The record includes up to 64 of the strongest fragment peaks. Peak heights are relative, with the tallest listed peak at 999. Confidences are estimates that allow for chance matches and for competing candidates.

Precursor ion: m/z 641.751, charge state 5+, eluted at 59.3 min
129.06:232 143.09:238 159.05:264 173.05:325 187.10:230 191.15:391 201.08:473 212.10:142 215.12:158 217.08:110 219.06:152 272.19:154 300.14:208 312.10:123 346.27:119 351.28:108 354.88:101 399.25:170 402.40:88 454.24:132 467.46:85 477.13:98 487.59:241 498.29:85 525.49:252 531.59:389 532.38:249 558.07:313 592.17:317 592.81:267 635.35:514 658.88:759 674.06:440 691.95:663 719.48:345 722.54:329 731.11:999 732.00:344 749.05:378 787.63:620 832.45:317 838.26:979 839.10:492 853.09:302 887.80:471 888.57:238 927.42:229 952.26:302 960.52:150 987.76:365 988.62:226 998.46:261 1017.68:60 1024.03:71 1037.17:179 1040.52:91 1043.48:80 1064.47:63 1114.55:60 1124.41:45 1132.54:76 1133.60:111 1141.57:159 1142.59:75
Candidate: KSSSLESLQTAVAEVTLNGNIPFHRPRPR
Confidence: confident
Next best: none
Chemical formula: C139H230N44O43
Monoisotopic mass: 3203.7163 Da
Matched intensity: 47%
Bond coverage: 13 of 28
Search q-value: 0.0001
From protein: Partitioning defective 3 homolog (Pard3, Q99NH2)
Residues: 882-910
Species: Mus musculus
Measured neutral mass: 3203.719 Da
Peak labels:
731.11 → y(12)²⁺
838.26 → y(14)²⁺
658.88 → y(17)³⁺
691.95 → y(18)³⁺
787.63 → y(13)²⁺
635.35 → y(16)³⁺
887.80 → y(15)²⁺
674.06 → y(11)²⁺
987.76 → y(17)²⁺
719.48 → b(7)
592.17 → y(15)³⁺
832.45 → b(8)
952.26 → y(16)²⁺
525.49 → y(4)
1037.17 → y(18)²⁺
272.19 → y(2)
960.52 → b(9)
1043.48 → b(10)-H2O
1132.54 → b(11)

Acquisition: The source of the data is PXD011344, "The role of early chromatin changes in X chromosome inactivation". Organism(s): Mus musculus. Conditions of this sample: strain: TX1072 female embryonic stem cell line or derived clone; material: embryonic stem cell nuclear extract; extract: anti-FLAG immunoprecipitation, on-bead digest. Digestion was done with trypsin. How were the spectra acquired? On Orbitrap Fusion, using HCD. Fragment tolerance: 0.5 m/z.